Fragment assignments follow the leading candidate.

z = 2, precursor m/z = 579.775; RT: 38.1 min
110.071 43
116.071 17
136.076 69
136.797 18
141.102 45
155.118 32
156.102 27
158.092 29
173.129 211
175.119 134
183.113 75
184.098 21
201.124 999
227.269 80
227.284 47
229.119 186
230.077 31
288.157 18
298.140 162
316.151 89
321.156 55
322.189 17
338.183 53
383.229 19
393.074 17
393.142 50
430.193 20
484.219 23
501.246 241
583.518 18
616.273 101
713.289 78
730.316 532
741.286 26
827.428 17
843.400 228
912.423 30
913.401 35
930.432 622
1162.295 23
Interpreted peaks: 175.119: y1 +R | 338.183: y2 +Y | 501.246: y3 +Y | 616.273: y4 +D | 730.316: y5 +N | 843.400: y6 +I | 930.432: y7 +S | 229.119: b2 +DL | 316.151: b3 +S | 158.092: y1-NH3 | 321.156: y2-NH3 | 484.219: y3-NH3 | 713.289: y5-NH3 | 912.423: y7-H2O | 913.401: y7-NH3 | 298.140: b3-H2O | 201.124: a2 | 288.157: a3 | 230.077: internal-ND | 393.142: internal-NDY | 430.193: internal-SIND | 136.076: Imm-Y
Hits:
  DLSINDYYR	very strong, 99%
Chemical formula: C51H75N13O18
Explained intensity: 83%
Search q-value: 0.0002

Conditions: Proteins were proteolysed with trypsin. For these spectra the fragmentation method was HCD.